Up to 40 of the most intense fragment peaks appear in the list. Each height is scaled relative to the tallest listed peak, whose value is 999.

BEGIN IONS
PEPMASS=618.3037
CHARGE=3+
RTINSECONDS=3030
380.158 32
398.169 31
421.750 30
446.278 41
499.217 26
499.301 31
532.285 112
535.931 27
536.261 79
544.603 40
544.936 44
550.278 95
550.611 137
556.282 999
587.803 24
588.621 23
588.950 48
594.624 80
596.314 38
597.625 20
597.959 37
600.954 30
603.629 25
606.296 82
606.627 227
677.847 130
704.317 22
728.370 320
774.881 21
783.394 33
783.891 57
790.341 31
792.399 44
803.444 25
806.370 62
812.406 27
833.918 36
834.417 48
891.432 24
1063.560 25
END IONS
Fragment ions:
| m/z | ion |
|---|---|
| 446.278 | y3 |
| 803.444 | y6 |
| 1063.560 | y8 |
| 532.285 | y8++ |
| 596.314 | y9++ |
| 677.847 | y10++ |
| 728.370 | y11++ |
| 792.399 | y12++ |
| 833.918 | y13++ |
| 556.282 | y13+++ |
| 891.432 | y14++ |
| 594.624 | y14+++ |
| 398.169 | b4 |
| 499.217 | b5 |
| 790.341 | b7 |
| 704.317 | b12++ |
| 587.803 | y9-NH3++ |
| 783.394 | y12-H2O++ |
| 783.891 | y12-NH3++ |
| 380.158 | b4-H2O |
| 834.417 | y13++ isotope |
Suggested sequence: ADT(-h2o)QTYQPYNKDWIK
Estimated confidence: 0.75
Also possible: AD(-h2o)TQTYQPYNKDWIK (prob. 0.10)
The doubt is over which residue is modified.
From protein: Enhancer of rudimentary homolog (Erh, P84089) | Location: 74-88 | Neutral mass: 1851.889 Da

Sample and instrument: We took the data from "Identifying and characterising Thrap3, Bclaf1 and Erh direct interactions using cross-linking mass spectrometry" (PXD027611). The sample was sourced from Mus musculus. The sample: strain: mouse embryonic stem cells; material: nuclear extract; treatment: DSSO cross-linking; extract: anti-ARID1A immunoprecipitation, high-pH reversed-phase fractionated. Cleavage enzyme: trypsin. Fragment spectra were generated by CID and measured on Orbitrap Fusion Lumos.